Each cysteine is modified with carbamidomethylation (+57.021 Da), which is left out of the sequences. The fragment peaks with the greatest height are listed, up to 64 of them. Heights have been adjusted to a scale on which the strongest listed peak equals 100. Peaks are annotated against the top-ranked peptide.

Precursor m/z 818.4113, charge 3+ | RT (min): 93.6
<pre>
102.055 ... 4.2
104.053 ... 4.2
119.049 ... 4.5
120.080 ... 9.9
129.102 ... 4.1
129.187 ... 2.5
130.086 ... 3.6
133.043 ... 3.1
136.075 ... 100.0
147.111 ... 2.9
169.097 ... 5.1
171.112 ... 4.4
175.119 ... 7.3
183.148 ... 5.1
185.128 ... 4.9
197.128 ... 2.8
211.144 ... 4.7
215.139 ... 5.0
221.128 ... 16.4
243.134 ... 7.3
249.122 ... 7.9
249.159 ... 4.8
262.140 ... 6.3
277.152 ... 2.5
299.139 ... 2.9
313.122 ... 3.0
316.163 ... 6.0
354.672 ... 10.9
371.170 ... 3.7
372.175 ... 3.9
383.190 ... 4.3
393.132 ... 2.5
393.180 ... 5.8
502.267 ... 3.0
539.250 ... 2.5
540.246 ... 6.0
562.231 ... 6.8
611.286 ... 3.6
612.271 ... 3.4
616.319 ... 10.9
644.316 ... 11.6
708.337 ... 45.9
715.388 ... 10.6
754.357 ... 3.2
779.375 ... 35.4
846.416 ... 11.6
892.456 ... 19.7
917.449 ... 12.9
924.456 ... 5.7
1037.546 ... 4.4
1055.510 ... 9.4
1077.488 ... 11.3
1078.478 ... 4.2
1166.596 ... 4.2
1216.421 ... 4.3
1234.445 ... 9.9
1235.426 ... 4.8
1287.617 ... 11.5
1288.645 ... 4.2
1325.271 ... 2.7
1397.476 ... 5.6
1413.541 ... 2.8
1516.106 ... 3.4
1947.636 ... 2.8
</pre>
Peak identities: 175.119 (y1), 502.267 (y4), 616.319 (y5), 715.388 (y6), 846.416 (y7), 917.449 (y8), 1077.488 (y9), 539.250 (y9^2), 1287.617 (y11), 644.316 (y11^2), 243.134 (b2), 372.175 (b3), 754.357 (b7), 924.456 (b9), 1037.546 (b10), 1166.596 (b11), 215.139 (a2), 371.170 (internal PLC), 383.190 (internal PVAD), 102.055 (imm. E), 104.053 (imm. M), 133.043 (imm. C(cam))
Possible identities:
- LEEPVADIGLEPLCAMVNNNVR | high, 99%
Precursor error: +1.2 ppm
Explained intensity: 27%
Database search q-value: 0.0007
Measured neutral mass: 2452.212 Da
Order not fixed by the main ion series: L1-E2, P4-D7, I8-G9, P12-L13, N19-V21

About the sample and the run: The analysed material came from Marchantia polymorpha. Recorded for this sample: run type: fraction series; material: thallus with rhizoids; pooled conditions: Tak-1, Tak-2, Mpfer-1, Mpmri-1; extract: strong cation exchange fractionation; fraction: SCX fraction 5. Protein digestion was performed with trypsin. Data were collected with HCD fragmentation on Q Exactive Plus.